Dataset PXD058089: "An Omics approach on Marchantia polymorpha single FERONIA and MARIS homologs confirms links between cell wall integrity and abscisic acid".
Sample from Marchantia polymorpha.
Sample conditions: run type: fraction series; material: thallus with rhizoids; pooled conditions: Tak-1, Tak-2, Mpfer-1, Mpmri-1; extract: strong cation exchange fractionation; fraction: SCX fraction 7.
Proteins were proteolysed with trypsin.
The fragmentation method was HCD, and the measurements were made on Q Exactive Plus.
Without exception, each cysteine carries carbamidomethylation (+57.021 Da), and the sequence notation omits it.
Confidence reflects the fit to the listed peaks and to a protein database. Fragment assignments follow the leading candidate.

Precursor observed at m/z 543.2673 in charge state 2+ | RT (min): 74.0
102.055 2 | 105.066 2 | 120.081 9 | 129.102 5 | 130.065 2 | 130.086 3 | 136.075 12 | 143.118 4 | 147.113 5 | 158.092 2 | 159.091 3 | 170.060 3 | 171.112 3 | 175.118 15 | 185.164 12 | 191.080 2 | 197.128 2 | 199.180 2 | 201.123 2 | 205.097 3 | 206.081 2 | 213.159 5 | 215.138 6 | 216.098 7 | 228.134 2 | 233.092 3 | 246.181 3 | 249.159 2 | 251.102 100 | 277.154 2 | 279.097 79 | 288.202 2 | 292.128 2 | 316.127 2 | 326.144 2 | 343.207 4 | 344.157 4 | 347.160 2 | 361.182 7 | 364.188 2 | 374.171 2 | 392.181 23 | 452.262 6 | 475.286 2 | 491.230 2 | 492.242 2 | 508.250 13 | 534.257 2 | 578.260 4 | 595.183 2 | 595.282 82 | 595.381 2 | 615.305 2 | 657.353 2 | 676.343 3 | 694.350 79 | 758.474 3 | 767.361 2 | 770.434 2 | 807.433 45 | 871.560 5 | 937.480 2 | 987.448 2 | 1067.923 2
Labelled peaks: 102.055 -> immonium E; 120.081 -> immonium F; 136.075 -> immonium Y; 158.092 -> y1-17; 175.118 -> y1; 185.164 -> internal LV-28; 205.097 -> internal FG; 213.159 -> internal LV; 249.159 -> internal YL-28; 251.102 -> a2; 277.154 -> internal YL; 279.097 -> b2; 292.128 -> internal SFG; 344.157 -> y3-17; 361.182 -> y3; 364.188 -> a3; 374.171 -> b3-18; 392.181 -> b3; 508.250 -> y4; 534.257 -> prec-18^2+; 578.260 -> y5-17; 595.282 -> y5; 676.343 -> y6-18; 694.350 -> y6; 807.433 -> y7
First choice: DYLVSFGER
Certainty: 99%
Mass error: +1.0 ppm
Explained intensity: 83%
Bonds covered: 6 of 8